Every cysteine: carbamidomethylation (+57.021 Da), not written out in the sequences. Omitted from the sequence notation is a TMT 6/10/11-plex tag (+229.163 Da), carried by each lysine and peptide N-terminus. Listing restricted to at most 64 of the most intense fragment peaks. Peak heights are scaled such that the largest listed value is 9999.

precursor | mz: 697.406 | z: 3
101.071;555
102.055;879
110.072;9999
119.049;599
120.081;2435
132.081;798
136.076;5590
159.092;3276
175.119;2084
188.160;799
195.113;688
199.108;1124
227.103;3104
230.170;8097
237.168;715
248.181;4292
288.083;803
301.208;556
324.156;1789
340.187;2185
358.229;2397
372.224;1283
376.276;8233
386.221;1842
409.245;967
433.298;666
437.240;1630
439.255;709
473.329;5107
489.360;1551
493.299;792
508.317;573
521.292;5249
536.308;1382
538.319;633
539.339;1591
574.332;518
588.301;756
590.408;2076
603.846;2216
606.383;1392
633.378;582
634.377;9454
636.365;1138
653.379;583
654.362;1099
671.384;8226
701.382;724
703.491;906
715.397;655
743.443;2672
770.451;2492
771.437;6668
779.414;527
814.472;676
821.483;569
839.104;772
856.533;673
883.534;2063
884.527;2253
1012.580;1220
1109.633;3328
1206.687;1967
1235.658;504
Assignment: QYLHLPPEIVPASLQR (0.99)
Mods: only the fixed ones
Calculated mass: 2089.1887 Da
Explained intensity: 68%
Bond coverage: 12 of 15
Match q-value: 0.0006
Source protein: Plectin (PLEC, Q15149)
Location: 84-99
Organism: Homo sapiens
Stretches of unproven order: A12-Q15
Interpreted peaks:
m/z 175.119: y1
m/z 574.332: y5
m/z 671.384: y6
m/z 770.451: y7
m/z 883.534: y8
m/z 1012.580: y9
m/z 1109.633: y10
m/z 1206.687: y11
m/z 603.846: y11++
m/z 358.229: b1
m/z 521.292: b2
m/z 634.377: b3
m/z 771.437: b4
m/z 386.221: b4++
m/z 884.527: b5
m/z 653.379: y6-H2O
m/z 654.362: y6-NH3
m/z 493.299: a2
m/z 606.383: a3
m/z 743.443: a4
m/z 195.113: int PP
m/z 199.108: int PE-CO
m/z 227.103: int PE
m/z 324.156: int PPE
m/z 340.187: int PEI
m/z 437.240: int LPPE
m/z 439.255: int PEIV
m/z 536.308: int PPEIV
m/z 101.071: imm(Q)
m/z 102.055: imm(E)
m/z 110.072: imm(H)
m/z 136.076: imm(Y)
m/z 230.170: whole tag

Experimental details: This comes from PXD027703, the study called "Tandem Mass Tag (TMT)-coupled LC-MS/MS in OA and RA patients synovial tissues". Organism of origin: Homo sapiens. The sample: run type: fraction series; material: synovial tissue; mixed groups: rheumatoid arthritis pools and osteoarthritis pools; extract: high pH reversed-phase peptide fraction. Enzyme used for proteolysis: trypsin. Instrument: Q Exactive (fragmentation by HCD).